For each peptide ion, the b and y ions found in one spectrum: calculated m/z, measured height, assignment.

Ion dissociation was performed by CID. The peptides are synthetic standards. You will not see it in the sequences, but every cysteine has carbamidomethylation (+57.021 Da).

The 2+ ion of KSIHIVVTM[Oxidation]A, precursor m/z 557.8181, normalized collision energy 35
216.1343	8	b2
237.0903	227	y2
290.1843	2	b5++
329.2183	42	b3
338.1380	616	y3
389.2527	19	b7++
437.2065	339	y4
439.7766	67	b8++
450.2546	23	y8++
466.2773	221	b4
493.7706	22	y9++
513.2943	831	b9++
536.2748	644	y5
579.3613	655	b5
649.3589	149	y6
678.4297	667	b6
777.4981	999	b7
786.4178	139	y7
878.5458	356	b8
899.5019	29	y8
986.5339	107	y9
1025.5812	3	b9

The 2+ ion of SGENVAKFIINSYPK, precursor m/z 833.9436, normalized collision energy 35
244.1656	204	y2
274.1034	53	b3
388.1463	124	b4
407.2289	83	y3
417.2112	22	b8++
487.2147	333	b5
491.2738	25	y8++
494.2609	178	y4
530.2953	94	b10++
555.3213	40	y9++
558.2518	246	b6
587.3168	47	b11++
590.8398	191	y10++
608.3038	399	y5
640.3741	6	y11++
686.3468	171	b7
697.3956	356	y12++
712.3644	95	b13++
721.3879	436	y6
760.8908	187	b14++
761.9169	50	y13++
790.4276	195	y14++
946.4993	235	b9
981.5404	999	y8
1059.5834	206	b10
1109.6354	539	y9
1173.6262	93	b11
1180.6725	967	y10
1260.6583	90	b12
1279.7408	109	y11
1393.7838	26	y12
1423.7216	375	b13
1520.7744	33	b14
1522.8264	7	y13

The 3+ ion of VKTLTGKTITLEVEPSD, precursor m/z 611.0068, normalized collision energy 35
221.0768	23	y2
228.1707	7	b2
272.1787	1	b5++
318.1296	310	y3
329.2183	2	b3
364.7369	1	b7++
415.2607	3	b8++
442.3024	4	b4
447.1722	35	y4
471.8028	23	b9++
522.3266	24	b10++
543.3501	15	b5
546.2406	8	y5
578.8687	44	b11++
600.3715	9	b6
616.3245	2	y11++
643.3900	40	b12++
644.8352	5	y12++
675.2832	13	y6
692.9241	102	b13++
695.3590	3	y13++
728.4665	3	b7
751.9011	2	y14++
757.4454	999	b14++
788.3672	4	y7
802.4249	13	y15++
805.9718	60	b15++
829.5142	3	b8
849.4879	483	b16++
866.4724	2	y16++
889.4149	6	y8
942.5983	3	b9
1002.4990	1	y9
1043.6459	2	b10
1103.5466	1	y10
1156.7300	2	b11
1231.6416	1	y11
1285.7726	1	b12
1288.6631	2	y12
1384.8409	1	b13

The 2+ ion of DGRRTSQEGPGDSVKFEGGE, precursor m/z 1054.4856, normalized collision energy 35
329.1568	2	b3
391.1460	4	y4
485.2579	7	b4
538.2144	14	y5
561.2591	2	y11++
571.2709	17	b11++
586.3056	4	b5
628.7844	39	b12++
654.2911	1	y13++
666.3093	46	y6
672.3004	3	b13++
673.3376	3	b6
718.3204	1	y14++
765.3777	14	y7
785.8820	16	b15++
801.3962	15	b7
812.3603	3	y16++
852.4098	344	y8
859.4163	8	b16++
890.4108	6	y17++
923.9376	92	b17++
930.4388	56	b8
952.4483	15	b18++
967.4367	19	y9
968.4614	31	y18++
980.9590	82	b19++
996.9721	999	y19++
1024.4581	42	y10
1084.5131	4	b10
1121.5110	10	y11
1141.5344	70	b11
1178.5323	110	y12
1256.5614	144	b12
1307.5750	8	y13
1343.5935	1	b13
1435.6335	1	y14
1442.6619	3	b14
1522.6656	8	y15
1570.7568	1	b15
1623.7133	6	y16
1717.8252	1	b16
1779.8145	5	y17
1846.8678	1	b17

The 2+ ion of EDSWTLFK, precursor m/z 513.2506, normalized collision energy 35
147.1128	110	y1
245.0768	53	b2
254.6601	15	y4++
294.1812	777	y2
332.1089	57	b3
347.6998	20	y5++
391.2158	253	y6++
407.2653	483	y3
508.3130	999	y4
518.1882	5	b4
619.2358	5	b5
694.3923	163	y5
732.3199	22	b6
781.4243	203	y6
879.3883	270	b7
896.4512	80	y7

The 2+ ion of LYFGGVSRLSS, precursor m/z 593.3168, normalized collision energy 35
193.0819	58	y2
275.1532	2	y5++
277.1547	303	b2
306.1660	30	y3
353.1981	4	y7++
424.2231	101	b3
440.7374	90	b8++
455.2431	267	y9++
462.2671	109	y4
481.2445	54	b4
497.2794	179	b9++
536.7747	67	y10++
538.2660	53	b5
540.7955	420	b10++
549.2991	380	y5
637.3344	178	b6
648.3675	95	y6
705.3890	213	y7
724.3665	43	b7
762.4105	559	y8
880.4676	161	b8
909.4789	999	y9
993.5516	357	b9
1072.5422	27	y10
1080.5836	17	b10